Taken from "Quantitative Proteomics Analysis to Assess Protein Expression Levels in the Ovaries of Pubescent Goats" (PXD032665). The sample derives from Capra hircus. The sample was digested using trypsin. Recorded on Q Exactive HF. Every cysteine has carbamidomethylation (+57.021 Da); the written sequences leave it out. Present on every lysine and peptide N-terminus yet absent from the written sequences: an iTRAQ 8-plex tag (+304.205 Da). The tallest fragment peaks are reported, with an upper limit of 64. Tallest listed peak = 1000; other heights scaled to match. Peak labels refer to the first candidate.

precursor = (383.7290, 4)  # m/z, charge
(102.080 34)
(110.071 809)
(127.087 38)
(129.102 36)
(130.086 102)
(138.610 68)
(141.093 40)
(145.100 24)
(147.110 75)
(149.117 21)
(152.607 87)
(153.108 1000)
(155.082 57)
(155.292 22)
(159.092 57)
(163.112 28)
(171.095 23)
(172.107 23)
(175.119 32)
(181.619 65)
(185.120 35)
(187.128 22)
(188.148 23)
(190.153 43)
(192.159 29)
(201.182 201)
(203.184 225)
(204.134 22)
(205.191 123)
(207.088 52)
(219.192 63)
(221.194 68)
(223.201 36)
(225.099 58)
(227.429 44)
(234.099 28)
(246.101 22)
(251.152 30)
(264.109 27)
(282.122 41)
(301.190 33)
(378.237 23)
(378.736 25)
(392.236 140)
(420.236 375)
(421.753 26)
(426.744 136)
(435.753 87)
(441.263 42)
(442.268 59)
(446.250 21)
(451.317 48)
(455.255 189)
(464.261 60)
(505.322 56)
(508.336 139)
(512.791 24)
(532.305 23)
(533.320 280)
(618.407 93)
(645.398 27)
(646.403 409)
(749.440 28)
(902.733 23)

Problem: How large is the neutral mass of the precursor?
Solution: 1530.887 Da, the result of (m/z minus 1.00728) times 4.

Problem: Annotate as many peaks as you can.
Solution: y1+ +K at 451.317; y2+ +G at 508.336; y5+ +SGP at 749.440; b1+ +D at 420.236; b2+ +L at 533.320; b3+ +L at 646.403; b4++ +H at 392.236; b5++ +S at 435.753; b6++ +G at 464.261; b7++ +P at 512.791; b5-H2O++ at 426.744; b6-H2O++ at 455.255; a2+ at 505.322; a3+ at 618.407; internal-GP-CO at 127.087; internal-GP at 155.082; internal-HS-H2O at 207.088; internal-HS at 225.099; imm H at 110.071

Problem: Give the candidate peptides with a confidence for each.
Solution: DLLHSGPGK
Reliability: 99%

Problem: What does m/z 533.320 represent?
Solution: The annotation at m/z 533.320 is b2+, which stands for the first 2 residues (DL), charge 1+.

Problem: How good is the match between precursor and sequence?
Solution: Theory gives m/z 383.7318; the error is then -7.2 ppm.

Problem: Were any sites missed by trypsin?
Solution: No.